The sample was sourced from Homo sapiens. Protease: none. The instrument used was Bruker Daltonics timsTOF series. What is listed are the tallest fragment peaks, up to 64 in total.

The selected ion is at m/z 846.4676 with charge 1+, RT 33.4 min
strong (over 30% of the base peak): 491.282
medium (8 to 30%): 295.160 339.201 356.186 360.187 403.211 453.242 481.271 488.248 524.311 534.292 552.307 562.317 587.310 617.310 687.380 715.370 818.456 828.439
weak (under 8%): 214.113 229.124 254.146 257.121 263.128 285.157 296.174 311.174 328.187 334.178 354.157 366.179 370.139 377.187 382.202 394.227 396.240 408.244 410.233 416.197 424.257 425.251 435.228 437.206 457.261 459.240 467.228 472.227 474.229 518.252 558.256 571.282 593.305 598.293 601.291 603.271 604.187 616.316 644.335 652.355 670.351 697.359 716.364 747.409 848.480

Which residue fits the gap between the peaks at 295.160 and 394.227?
Between the peaks lies a gap of 99.067, matching valine (V), for which the residue mass is 99.068.

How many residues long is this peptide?
Residues: 9.

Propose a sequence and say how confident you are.
VGAGAPVYL
Assignment confidence: secure, 99%

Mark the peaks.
{"y2": 295.160, "y3": 394.227, "y4": 491.282, "y5": 562.317, "y8": 747.409, "b4": 285.157, "b5": 356.186, "b6": 453.242, "b7": 552.307, "b8": 715.370, "b6-H2O": 435.228, "b7-H2O": 534.292, "b8-H2O": 697.359, "a6": 425.251, "a7": 524.311, "a8": 687.380, "prec-H2O": 828.439, "int GAGA": 257.121, "int PVY": 360.187, "b8 M+1": 716.364}

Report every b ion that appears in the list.
b4, b5, b6, b7 and b8.